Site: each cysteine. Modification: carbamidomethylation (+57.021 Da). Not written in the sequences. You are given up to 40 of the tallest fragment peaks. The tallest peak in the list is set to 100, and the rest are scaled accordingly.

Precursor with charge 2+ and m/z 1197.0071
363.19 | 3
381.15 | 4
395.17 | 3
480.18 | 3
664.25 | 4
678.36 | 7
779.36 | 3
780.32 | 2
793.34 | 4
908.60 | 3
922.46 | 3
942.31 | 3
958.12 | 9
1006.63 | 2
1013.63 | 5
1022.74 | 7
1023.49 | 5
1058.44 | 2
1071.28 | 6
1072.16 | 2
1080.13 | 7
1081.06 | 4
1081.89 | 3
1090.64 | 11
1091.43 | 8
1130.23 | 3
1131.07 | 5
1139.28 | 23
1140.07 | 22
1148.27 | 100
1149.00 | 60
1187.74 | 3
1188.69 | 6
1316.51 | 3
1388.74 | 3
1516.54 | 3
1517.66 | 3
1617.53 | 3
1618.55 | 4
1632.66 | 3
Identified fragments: y(5) 678.36, y(6) 793.34, y(7) 922.46, y(8) 1058.44, y(10) 1316.51, y(12) 1516.54, y(18)^2+ 1139.28, b(3) 381.15, b(4) 480.18, y(3)-H2O 395.17, y(16)-H3PO4^2+ 958.12, y(18)-H3PO4^2+ 1090.64, b(3)-H2O 363.19, b(6)-H3PO4 664.25, b(7)-H3PO4 779.36, b(14)-H3PO4 1617.53, p-H3PO4^2+ 1148.27, y(12) 13C 1517.66
Proposed sequence: DK(+8.01)EVS(+79.97)DDEAEEK(+8.01)EDK(+8.01)EEEK(+8.01)
How sure: 0.99
PTMs: a heavy SILAC label on K2, phosphorylation on S5, a heavy SILAC label on K12, a heavy SILAC label on K15 and a heavy SILAC label on K19 | Molecular formula: C67[13C]24H146N15[15N]8O48P | Precursor mass error: +0.0 ppm | Bond coverage: 9 of 18 | Measured neutral mass: 2392.000 Da

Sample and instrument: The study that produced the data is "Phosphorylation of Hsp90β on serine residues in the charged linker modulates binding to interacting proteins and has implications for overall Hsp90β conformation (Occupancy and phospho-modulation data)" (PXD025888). The material is from Homo sapiens. The instrument used was Orbitrap Fusion. Fragment tolerance: 0.5 m/z.